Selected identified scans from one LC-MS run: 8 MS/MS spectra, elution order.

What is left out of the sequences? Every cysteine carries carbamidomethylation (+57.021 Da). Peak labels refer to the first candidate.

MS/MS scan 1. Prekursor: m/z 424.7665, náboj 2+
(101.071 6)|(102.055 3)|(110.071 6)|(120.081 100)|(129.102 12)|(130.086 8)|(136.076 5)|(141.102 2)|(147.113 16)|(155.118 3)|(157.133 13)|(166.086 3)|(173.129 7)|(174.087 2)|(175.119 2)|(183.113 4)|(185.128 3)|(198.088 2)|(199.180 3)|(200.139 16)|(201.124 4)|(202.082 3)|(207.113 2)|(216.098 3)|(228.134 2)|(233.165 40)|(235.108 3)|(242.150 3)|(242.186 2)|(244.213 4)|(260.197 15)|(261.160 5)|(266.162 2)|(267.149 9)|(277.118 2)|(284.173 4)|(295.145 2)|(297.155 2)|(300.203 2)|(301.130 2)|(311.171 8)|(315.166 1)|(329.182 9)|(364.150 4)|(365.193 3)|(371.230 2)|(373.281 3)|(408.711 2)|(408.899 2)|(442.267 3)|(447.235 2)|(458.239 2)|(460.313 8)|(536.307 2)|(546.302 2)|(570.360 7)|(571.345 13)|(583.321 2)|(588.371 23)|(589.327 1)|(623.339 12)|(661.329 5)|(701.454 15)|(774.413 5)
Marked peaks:
imm. Q: 101.071
imm. F: 120.081
y(1)-H2O: 129.102
y(1)-NH3: 130.086
y(1): 147.113
internal SI-CO: 173.129
internal SI-H2O: 183.113
internal QS-H2O: 198.088
internal SI: 201.124
internal QS: 216.098
a(2): 233.165
internal LQ: 242.150
y(2)-H2O: 242.186
y(2): 260.197
b(2): 261.160
internal LQS-H2O: 311.171
internal LQS: 329.182
y(3): 373.281
internal LQSI: 442.267
b(4)-H2O: 458.239
y(4): 460.313
y(5)-H2O: 570.360
y(5)-NH3: 571.345
y(5): 588.371
y(6): 701.454
Best hit: FLQSIIK
Match probability: 0.99
Formula: C41H69N9O10
Mass error: +2.0 ppm
Matched intensity: 69%
Taxon: Entamoeba histolytica

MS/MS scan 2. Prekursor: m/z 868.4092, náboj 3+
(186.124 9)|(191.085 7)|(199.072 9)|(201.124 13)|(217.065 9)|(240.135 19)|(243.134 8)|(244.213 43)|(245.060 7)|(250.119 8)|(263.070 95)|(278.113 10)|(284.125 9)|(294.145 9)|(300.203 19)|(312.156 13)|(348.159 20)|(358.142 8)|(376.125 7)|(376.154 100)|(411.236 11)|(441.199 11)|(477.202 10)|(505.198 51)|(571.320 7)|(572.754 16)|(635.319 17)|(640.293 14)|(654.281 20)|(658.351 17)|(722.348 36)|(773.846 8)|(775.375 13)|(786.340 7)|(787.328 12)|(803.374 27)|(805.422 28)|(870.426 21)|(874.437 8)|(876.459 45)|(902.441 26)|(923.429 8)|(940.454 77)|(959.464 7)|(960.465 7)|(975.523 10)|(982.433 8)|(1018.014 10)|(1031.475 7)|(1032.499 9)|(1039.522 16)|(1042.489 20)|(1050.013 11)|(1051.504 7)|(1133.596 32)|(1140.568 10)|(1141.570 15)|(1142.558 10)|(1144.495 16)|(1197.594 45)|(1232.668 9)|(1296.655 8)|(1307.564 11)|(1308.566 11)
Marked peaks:
b(2)-CH4SO: 199.072
internal TV: 201.124
internal IE: 243.134
b(2)-H2O: 245.060
internal NY-CO: 250.119
b(2): 263.070
internal NY: 278.113
b(3)-CH4SO: 312.156
a(3): 348.159
b(3)-H2O: 358.142
internal NM(+15.99)N: 376.125
b(3): 376.154
internal PANK: 411.236
b(4)-CH4SO: 441.199
a(4): 477.202
b(4): 505.198
y(5)-CH4SO: 571.320
b(10)++: 572.754
y(5): 635.319
b(11)++: 654.281
y(6)-CH4SO: 658.351
y(6): 722.348
b(14)-H2O++: 773.846
b(7): 787.328
y(7)-CH4SO: 805.422
y(8)-CH4SO: 876.459
y(8)-NH3: 923.429
y(8): 940.454
y(9)-CH4SO: 975.523
y(19)-CH4SO++: 1018.014
y(9): 1039.522
y(19)++: 1050.013
y(11)-CH4SO: 1133.596
y(10): 1140.568
b(10): 1144.495
y(11): 1197.594
y(12)-CH4SO: 1232.668
y(12): 1296.655
b(11): 1307.564
b(11) isotope: 1308.566
Best hit: M(+15.99)DIEPANKDNYVGTVAFSNM(+15.99)NLK
Match probability: 0.99
Formula: C111H175N29O39S2
Mass error: +0.5 ppm
Matched intensity: 72%

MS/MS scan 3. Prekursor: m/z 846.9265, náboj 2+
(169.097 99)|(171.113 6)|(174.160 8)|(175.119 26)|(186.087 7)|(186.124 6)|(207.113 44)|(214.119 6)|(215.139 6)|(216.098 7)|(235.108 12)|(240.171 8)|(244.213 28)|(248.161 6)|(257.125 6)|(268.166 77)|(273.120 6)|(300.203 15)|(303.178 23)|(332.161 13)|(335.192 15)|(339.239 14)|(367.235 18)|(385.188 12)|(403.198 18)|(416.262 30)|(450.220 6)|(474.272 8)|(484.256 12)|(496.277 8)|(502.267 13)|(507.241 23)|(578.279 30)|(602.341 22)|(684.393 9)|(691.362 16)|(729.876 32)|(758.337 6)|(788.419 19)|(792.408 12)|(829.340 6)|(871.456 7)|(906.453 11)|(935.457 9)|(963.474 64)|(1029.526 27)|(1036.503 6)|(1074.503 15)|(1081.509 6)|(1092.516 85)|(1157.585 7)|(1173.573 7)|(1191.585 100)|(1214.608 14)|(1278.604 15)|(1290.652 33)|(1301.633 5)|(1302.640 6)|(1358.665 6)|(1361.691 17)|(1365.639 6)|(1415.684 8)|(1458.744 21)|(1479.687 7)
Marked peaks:
internal PA: 169.097
internal AV: 171.113
a(2): 207.113
internal TL: 215.139
internal NT: 216.098
b(2): 235.108
y(2): 248.161
internal PAV: 268.166
internal GNT: 273.120
b(3): 332.161
y(3): 335.192
internal PAVV: 367.235
b(4)-H2O: 385.188
b(4): 403.198
y(4): 450.220
a(5): 474.272
b(5)-H2O: 484.256
internal PAVVE: 496.277
b(5): 502.267
y(5): 507.241
y(6): 578.279
y(7): 691.362
y(15)++: 729.876
y(8): 792.408
y(9): 906.453
y(10): 963.474
y(11)-H2O: 1074.503
y(11): 1092.516
y(12)-H2O: 1173.573
y(12): 1191.585
y(13): 1290.652
b(14): 1358.665
y(14): 1361.691
y(15): 1458.744
Best hit: SFPAVVEGNTLAGDSTK
Match probability: 0.99
Formula: C73H117N19O27
Mass error: +1.1 ppm
Matched intensity: 70%
Taxon: Entamoeba histolytica

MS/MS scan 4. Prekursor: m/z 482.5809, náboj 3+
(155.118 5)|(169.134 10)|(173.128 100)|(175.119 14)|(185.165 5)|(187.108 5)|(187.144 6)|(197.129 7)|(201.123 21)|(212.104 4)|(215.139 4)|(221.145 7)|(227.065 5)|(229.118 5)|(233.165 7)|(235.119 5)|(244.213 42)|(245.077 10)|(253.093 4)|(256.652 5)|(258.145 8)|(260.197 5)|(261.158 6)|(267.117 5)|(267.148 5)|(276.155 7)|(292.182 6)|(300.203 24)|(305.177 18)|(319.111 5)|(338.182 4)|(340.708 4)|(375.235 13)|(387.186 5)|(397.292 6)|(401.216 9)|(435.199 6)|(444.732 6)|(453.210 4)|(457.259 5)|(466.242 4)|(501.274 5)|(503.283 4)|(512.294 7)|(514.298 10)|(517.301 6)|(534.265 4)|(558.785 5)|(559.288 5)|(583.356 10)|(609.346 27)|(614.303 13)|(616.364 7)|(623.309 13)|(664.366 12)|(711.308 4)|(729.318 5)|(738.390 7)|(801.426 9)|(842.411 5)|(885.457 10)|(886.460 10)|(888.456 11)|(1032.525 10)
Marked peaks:
a(2): 173.128
b(2): 201.123
y(2)-H2O: 258.145
y(2): 276.155
internal LSH: 338.182
y(3)-NH3: 387.186
y(6)++: 401.216
y(7)++: 444.732
internal DLSH: 453.210
y(8)++: 501.274
y(4): 517.301
y(9)++: 558.785
y(9)++ isotope: 559.288
y(10)-H2O++: 614.303
y(10)++: 623.309
y(5): 664.366
y(6): 801.426
y(7): 888.456
Best hit: TVEDLSHFIQEK
Match probability: 0.99
Formula: C64H100N16O22
Mass error: +0.7 ppm
Matched intensity: 39%
Taxon: Entamoeba histolytica

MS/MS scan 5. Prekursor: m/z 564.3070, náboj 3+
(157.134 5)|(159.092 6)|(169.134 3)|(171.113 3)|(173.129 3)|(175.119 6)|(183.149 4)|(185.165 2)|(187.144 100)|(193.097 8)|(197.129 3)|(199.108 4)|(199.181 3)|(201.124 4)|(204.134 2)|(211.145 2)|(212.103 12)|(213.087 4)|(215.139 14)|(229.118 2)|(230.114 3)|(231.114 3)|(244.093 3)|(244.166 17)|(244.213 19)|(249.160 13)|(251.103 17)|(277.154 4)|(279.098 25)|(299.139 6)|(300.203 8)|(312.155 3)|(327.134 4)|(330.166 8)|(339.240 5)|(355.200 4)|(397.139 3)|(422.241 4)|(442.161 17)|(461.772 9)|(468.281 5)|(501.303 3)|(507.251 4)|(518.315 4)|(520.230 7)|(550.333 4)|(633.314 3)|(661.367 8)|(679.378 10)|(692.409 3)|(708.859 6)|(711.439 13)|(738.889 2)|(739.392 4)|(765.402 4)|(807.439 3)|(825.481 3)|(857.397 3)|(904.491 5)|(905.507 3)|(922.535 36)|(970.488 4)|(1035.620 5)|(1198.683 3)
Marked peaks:
internal LP-CO: 183.149
a(2): 187.144
b(2)-H2O: 197.129
internal ID-CO: 201.124
internal LP: 211.145
internal PN: 212.103
b(2): 215.139
internal ID: 229.118
y(2): 244.166
internal YL-CO: 249.160
internal DY-CO: 251.103
internal YL: 277.154
internal DY: 279.098
internal YY-CO: 299.139
b(3)-H2O: 312.155
internal YY: 327.134
b(3): 330.166
internal PLK: 339.240
y(3)-H2O: 355.200
internal LPNP: 422.241
internal DYY: 442.161
y(8)++: 461.772
internal PLKE: 468.281
y(4): 501.303
y(9)++: 518.315
internal PNPLK: 550.333
internal PNPLKE: 679.378
y(6): 711.439
y(12)++: 738.889
y(12)++ isotope: 739.392
y(7): 825.481
y(8)-NH3: 905.507
y(8): 922.535
y(9): 1035.620
y(10): 1198.683
Best hit: TIDYYLPNPLKEPK
Match probability: 0.99
Formula: C80H123N17O23
Mass error: +0.8 ppm
Matched intensity: 73%
Taxon: Entamoeba histolytica

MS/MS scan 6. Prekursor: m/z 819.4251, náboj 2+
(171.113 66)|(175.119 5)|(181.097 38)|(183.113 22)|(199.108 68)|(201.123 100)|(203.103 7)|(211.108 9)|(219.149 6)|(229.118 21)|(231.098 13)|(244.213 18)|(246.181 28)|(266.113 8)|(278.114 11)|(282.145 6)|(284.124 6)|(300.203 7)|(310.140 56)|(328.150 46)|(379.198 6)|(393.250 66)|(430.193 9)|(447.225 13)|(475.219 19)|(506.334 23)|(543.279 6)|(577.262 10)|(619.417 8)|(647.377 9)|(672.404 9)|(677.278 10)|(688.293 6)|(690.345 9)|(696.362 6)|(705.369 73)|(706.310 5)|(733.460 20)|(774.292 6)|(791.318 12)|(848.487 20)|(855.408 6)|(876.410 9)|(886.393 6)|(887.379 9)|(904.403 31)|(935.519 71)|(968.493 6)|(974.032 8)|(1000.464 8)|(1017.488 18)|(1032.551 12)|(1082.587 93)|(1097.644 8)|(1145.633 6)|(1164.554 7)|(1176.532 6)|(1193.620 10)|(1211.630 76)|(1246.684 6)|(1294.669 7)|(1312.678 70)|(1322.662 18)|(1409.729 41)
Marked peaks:
internal PT-CO: 171.113
internal PT-H2O: 181.097
internal PT: 199.108
a(2): 201.123
internal TE-CO: 203.103
b(2)-H2O: 211.108
b(2): 229.118
internal TE: 231.098
y(2): 246.181
internal PTE-H2O: 310.140
internal PTE: 328.150
y(3): 393.250
internal SDNL: 430.193
internal PTEF: 475.219
y(4): 506.334
y(5): 619.417
internal PTEFSD: 677.278
y(12)-H2O++: 696.362
y(12)++: 705.369
y(6): 733.460
y(7): 848.487
b(8)-H2O: 887.379
y(8): 935.519
y(9): 1082.587
y(10)-H2O: 1193.620
y(10): 1211.630
y(11)-H2O: 1294.669
y(11): 1312.678
y(12): 1409.729
Best hit: EVPTEFSDNLIFVK
Match probability: 0.99
Formula: C76H116N16O24
Mass error: +0.5 ppm
Matched intensity: 77%
Taxon: Entamoeba histolytica

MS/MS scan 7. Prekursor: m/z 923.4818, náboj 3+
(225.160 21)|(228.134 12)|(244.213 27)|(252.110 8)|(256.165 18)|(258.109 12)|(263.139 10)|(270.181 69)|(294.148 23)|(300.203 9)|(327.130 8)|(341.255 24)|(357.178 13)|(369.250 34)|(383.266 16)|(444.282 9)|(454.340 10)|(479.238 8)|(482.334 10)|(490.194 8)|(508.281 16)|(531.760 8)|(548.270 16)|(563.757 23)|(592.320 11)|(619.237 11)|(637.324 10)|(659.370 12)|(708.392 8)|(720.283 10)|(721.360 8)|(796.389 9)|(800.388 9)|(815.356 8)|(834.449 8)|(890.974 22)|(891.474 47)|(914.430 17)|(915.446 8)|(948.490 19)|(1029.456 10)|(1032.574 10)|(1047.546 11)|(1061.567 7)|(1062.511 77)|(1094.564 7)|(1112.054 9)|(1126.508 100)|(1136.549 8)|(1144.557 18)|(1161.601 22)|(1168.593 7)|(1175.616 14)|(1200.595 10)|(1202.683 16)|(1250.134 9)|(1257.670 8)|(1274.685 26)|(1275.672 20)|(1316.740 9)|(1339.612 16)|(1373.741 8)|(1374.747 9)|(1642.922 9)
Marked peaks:
internal GVV: 256.165
b(3): 270.181
y(2): 294.148
internal PDN: 327.130
a(4): 341.255
internal LNE: 357.178
b(4): 369.250
y(4)-CH4SO: 444.282
a(5): 454.340
internal LNHN: 479.238
b(5): 482.334
internal PDNY: 490.194
y(4): 508.281
y(9)-CH4SO++: 531.760
y(9)++: 563.757
internal PDNYE: 619.237
y(5): 637.324
b(7)-NH3: 708.392
internal PDNYET: 720.283
y(6): 800.388
y(7): 914.430
y(8): 1029.456
y(9)-CH4SO: 1062.511
y(9): 1126.508
y(20)-CH4SO++: 1168.593
y(20)++: 1200.595
b(11): 1202.683
y(21)++: 1250.134
b(12): 1316.740
y(11): 1339.612
b(15): 1642.922
Best hit: LGVVLNELLNHNINVPDNYETLM(+15.99)K
Match probability: 0.99
Formula: C122H198N32O39S
Mass error: +0.8 ppm
Matched intensity: 57%
Taxon: Entamoeba histolytica

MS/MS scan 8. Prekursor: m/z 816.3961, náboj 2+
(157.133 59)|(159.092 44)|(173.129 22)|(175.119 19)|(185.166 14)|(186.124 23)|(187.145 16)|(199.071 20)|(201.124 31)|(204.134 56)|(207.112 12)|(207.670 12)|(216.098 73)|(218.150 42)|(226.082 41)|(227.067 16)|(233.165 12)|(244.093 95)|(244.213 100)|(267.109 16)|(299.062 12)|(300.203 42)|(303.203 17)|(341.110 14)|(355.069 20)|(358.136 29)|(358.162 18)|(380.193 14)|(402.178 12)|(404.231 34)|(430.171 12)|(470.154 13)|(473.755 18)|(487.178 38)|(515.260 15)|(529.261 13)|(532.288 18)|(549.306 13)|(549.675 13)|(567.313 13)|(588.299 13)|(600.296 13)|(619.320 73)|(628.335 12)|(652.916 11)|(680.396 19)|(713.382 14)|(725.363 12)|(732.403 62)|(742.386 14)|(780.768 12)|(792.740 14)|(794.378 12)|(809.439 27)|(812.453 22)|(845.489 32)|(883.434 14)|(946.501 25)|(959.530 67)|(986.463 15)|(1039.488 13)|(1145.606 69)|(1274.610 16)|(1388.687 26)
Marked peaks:
imm. W: 159.092
y(2)-NH3: 201.124
a(2): 216.098
y(2): 218.150
b(2)-H2O: 226.082
b(2)-NH3: 227.067
b(2): 244.093
b(3)-NH3: 341.110
b(3): 358.136
internal SQW: 402.178
y(3): 404.231
internal NEW: 430.171
b(4)-NH3: 470.154
b(4): 487.178
y(4)-NH3: 515.260
y(4): 532.288
y(5): 619.320
y(6): 732.403
y(7): 845.489
y(8): 959.530
y(9): 1145.606
y(11): 1388.687
Best hit: NENEWNLLSQWAK
Match probability: 0.99
Formula: C73H106N20O23
Mass error: +2.3 ppm
Matched intensity: 50%
Taxon: Entamoeba histolytica
Probably mixed in: ALGDKDIVCADDLIHEIYTVGK/3 at m/z 815.75, with y(2) 204.134, y(3) 303.203, y(5) 567.313, b(6) 600.296, y(6) 680.396, b(7) 713.382, y(7) 809.439, b(8) 812.453, y(8) 946.501

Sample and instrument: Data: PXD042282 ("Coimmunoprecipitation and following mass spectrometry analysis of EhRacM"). Sample origin: Entamoeba histolytica HM-1:IMSS. Conditions of this sample: strain: HM-1:IMSS; material: trophozoites; genotype: HA-EhRacM overexpression; treatment: DSP crosslinking; medium: BIS medium; extract: anti-HA co-immunoprecipitation eluate. Digestion was done with trypsin. Note that the instrument was Orbitrap Fusion Lumos.